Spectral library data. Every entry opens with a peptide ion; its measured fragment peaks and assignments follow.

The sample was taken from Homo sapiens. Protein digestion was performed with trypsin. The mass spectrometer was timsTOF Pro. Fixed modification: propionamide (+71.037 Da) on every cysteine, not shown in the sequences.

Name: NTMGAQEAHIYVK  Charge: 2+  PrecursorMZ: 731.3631
1115.585 : 999 = y10
1246.625 : 488 = y11
987.526 : 430 = y8
859.467 : 342 = y7
329.129 : 300 = b3-H2O
409.246 : 297 = y3
623.816 : 294 = y11^2+
707.351 : 290
659.389 : 257 = y5
595.274 : 240
522.328 : 229 = y4
838.388 : 205
665.333 : 202 = y12-H2O^2+
940.394 : 191 = b9
558.297 : 187 = y10^2+
722.361 : 187 = parent-H2O^2+
970.486 : 182
1059.568 : 179 = y9 isotope
404.163 : 175 = b4
969.483 : 171
1058.567 : 167 = y9
451.229 : 164 = EAHI internal
674.839 : 151 = y12^2+ isotope
723.347 : 138
674.341 : 123 = y12^2+
1054.492 : 119 = b10 isotope
665.821 : 116 = y12-NH3^2+
1053.486 : 116 = b10
216.099 : 109 = b2
579.304 : 107
541.285 : 94
586.239 : 93
1053.464 : 89
648.342 : 88
251.149 : 87 = HI internal
1125.563 : 87
475.202 : 85 = b5
673.820 : 81
841.414 : 81
1116.618 : 81
Confidence: 99%